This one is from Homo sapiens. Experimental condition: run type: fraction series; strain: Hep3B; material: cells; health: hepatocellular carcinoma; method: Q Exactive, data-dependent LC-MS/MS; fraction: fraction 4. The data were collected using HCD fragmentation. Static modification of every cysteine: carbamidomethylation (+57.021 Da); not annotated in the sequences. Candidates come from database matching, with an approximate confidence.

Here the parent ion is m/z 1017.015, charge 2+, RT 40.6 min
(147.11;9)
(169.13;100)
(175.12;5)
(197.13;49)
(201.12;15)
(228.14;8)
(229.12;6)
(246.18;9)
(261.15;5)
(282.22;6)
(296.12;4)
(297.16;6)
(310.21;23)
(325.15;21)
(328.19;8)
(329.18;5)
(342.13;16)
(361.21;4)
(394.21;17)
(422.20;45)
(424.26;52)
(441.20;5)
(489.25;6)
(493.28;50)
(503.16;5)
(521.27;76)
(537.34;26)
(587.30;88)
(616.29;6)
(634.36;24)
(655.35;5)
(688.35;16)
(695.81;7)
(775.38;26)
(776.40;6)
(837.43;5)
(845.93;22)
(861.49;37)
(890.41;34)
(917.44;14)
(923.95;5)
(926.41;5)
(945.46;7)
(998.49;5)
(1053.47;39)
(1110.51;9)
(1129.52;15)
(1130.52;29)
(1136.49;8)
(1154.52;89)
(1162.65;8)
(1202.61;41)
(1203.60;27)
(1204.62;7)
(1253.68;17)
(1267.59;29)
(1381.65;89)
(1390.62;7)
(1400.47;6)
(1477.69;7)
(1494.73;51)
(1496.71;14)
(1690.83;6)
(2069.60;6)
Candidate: QNVPVINITYDSTPEDVK isolated at M+1
Estimated confidence: 80%
Alternative assignments: Q[+0.9840]NVPVINITYDSTPEDVK, probability 10%
The 1 Da shift has two readings: isotope or deamidation.
Fragment assignments for the leading candidate:
147.11,y1
169.13,internal VP-CO
197.13,internal VP
228.14,internal IN
246.18,y2
310.21,internal PVI
325.15,b3-NH3
329.18,internal NIT
342.13,internal PED
361.21,y3
422.20,b4-NH3
424.26,internal PVIN
441.20,internal PEDV
521.27,b5-NH3
537.34,internal PVINI
587.30,y5
634.36,b6-NH3
688.35,y6
775.38,y7
837.43,y15-NH3++
845.93,y15++
861.49,b8-NH3
890.41,y8
1053.47,y9
1136.49,y10-H2O
1154.52,y10
1267.59,y11
1381.65,y12
1477.69,y13-NH3
1494.73,y13
1690.83,y15